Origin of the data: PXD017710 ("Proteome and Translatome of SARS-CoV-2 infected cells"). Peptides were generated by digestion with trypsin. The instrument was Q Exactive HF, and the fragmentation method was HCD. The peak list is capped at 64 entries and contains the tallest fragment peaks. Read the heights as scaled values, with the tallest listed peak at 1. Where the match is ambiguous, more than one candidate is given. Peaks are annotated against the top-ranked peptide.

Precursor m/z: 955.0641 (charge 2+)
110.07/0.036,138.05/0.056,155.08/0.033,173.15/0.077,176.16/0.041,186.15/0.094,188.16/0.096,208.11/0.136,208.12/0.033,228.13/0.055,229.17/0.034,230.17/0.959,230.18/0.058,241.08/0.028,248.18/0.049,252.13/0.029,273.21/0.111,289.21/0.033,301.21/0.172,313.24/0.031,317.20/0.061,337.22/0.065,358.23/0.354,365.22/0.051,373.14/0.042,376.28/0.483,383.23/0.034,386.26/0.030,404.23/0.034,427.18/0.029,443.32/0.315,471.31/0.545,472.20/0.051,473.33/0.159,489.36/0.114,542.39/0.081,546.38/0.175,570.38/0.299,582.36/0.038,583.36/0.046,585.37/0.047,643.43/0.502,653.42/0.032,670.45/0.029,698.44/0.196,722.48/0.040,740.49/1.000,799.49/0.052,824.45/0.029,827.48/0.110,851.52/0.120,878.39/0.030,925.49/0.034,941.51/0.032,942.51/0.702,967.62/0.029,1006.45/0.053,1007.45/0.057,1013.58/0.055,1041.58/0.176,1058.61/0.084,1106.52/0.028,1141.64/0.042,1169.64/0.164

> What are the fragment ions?
376.28: y_1 +K[+229.1629] | 489.36: y_2 +L | 546.38: y_3 +G | 643.43: y_4 +P | 740.49: y_5 +P | 967.62: y_7 +VQ | 301.21: b_1 +[+229.1629]-A | 358.23: b_2 +G | 471.31: b_3 +I | 570.38: b_4 +V | 698.44: b_5 +Q | 827.48: b_6 +E | 942.51: b_7 +D | 1041.58: b_8 +V | 1169.64: b_9 +Q | 851.52: y_6-NH3 | 925.49: b_7-NH3 | 273.21: a_1 | 443.32: a_3 | 542.39: a_4 | 670.45: a_5 | 799.49: a_6 | 1013.58: a_8 | 1141.64: a_9 | 155.08: PG internal | 228.13: VQ internal | 252.13: PPG internal | 365.22: PPGL internal | 373.14: QED internal | 472.20: VQED internal | 230.17: intact tag

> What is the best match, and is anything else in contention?
[+229.1629]-AGIVQEDVQPPGLK[+229.1629]
ID confidence: secure, 99%
Also possible: none

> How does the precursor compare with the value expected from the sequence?
Compared with the calculated m/z (955.0616), the error amounts to +2.6 ppm.

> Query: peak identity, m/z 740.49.
The peak at m/z 740.49 is assigned to y_5, which represents the last 5 residues (PPGLK), charge 1+.

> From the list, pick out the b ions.
b1, b2, b3, b4, b5, b6, b7, b8 and b9.